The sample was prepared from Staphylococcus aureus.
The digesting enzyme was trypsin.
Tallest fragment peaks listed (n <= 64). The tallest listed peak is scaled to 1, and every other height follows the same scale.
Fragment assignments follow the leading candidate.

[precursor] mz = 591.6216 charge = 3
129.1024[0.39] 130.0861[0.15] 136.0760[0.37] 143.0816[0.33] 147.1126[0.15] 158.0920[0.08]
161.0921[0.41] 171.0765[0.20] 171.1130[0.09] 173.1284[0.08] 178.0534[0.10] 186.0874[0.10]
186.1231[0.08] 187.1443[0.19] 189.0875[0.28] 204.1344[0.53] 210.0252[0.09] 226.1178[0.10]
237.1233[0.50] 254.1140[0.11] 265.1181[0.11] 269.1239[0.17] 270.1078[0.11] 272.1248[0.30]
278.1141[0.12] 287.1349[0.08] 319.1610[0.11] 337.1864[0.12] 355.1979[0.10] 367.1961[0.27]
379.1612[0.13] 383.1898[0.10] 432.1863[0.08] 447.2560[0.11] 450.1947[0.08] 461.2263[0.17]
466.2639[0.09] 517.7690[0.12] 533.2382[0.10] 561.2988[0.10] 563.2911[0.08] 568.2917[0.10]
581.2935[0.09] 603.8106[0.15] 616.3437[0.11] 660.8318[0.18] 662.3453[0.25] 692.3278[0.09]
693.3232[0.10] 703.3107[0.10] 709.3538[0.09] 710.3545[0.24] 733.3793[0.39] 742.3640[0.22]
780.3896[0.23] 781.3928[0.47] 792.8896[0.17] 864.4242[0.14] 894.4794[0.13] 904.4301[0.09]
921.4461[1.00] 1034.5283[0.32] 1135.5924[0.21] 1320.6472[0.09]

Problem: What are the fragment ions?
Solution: 129.1024 = y1-18 | 130.0861 = y1-17 | 136.0760 = Y immonium | 147.1126 = y1 | 158.0920 = internal NA-28 | 161.0921 = a2 | 171.0765 = b2-18 | 171.1130 = internal IG | 186.0874 = internal NA | 186.1231 = y2-18 | 189.0875 = b2 | 204.1344 = y2 | 237.1233 = internal TY-28 | 265.1181 = internal TY | 269.1239 = internal NAT-18 | 272.1248 = b3-18 | 278.1141 = internal YN | 287.1349 = internal NAT | 319.1610 = y3 | 367.1961 = y7^2+ | 379.1612 = internal TYN | 447.2560 = y4 | 450.1947 = internal TYNA | 461.2263 = y9^2+ | 517.7690 = y10^2+ | 561.2988 = y5 | 568.2917 = y11^2+ | 603.8106 = y12^2+ | 660.8318 = y13^2+ | 662.3453 = y6 | 733.3793 = y7 | 742.3640 = y14^2+ | 792.8896 = y15^2+ | 864.4242 = y8 | 921.4461 = y9 | 1034.5283 = y10 | 1320.6472 = y13

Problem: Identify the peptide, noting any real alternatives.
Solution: STTYNATIGMATNKDGK - 99%

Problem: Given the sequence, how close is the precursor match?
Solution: The theoretical value, m/z 591.6210, yields a relative error of +1.1 ppm.

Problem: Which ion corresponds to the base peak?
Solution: The ion observed at m/z 921.4461 is y9. It represents the last 9 residues (GMATNKDGK), charge 1+.